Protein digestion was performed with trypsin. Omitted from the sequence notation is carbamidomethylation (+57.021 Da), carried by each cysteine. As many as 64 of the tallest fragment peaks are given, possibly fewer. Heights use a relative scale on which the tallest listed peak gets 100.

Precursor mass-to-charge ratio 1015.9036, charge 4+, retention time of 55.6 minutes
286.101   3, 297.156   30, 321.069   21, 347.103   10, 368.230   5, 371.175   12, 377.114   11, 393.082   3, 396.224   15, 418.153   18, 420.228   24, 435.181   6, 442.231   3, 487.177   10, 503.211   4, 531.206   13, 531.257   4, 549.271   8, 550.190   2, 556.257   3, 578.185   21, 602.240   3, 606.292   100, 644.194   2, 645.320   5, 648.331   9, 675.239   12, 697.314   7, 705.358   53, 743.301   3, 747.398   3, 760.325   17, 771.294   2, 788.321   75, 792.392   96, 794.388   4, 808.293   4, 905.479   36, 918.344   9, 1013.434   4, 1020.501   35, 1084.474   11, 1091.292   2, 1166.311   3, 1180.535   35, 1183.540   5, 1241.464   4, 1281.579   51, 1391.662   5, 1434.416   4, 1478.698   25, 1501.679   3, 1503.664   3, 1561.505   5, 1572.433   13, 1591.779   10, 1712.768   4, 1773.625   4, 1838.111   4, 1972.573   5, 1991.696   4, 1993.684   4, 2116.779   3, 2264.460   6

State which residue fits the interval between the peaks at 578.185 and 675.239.
The difference is 97.054, which corresponds to proline (P), residue mass 97.053.

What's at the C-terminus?
It is lysine (K).

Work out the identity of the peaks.
y3 = 420.228, y4 = 549.271, y5 = 606.292, y6 = 705.358, y7 = 792.392, y8 = 905.479, y9 = 1020.501, y10 = 1180.535, y11 = 1281.579, y13 = 1501.679, y15 = 1712.768, b3 = 418.153, b4 = 578.185, b5 = 675.239, b6 = 788.321, b8 = 1013.434, b9 = 1084.474, b10 = 1183.540, y4-H2O = 531.257, a4 = 550.190, a6 = 760.325, internal PQA = 297.156, internal CC = 321.069, internal GEC = 347.103, internal CPI = 371.175, internal TCD = 377.114, internal PQAV = 396.224, internal CCPI = 531.206, internal PQAVC = 556.257

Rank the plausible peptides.
1) WACCPIPQAVCCSDGEHCCPNGYTCDLSVGECIK [99%]

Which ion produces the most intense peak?
The peak at m/z 606.292 is y5: the last 5 residues (GECIK), charge 1+.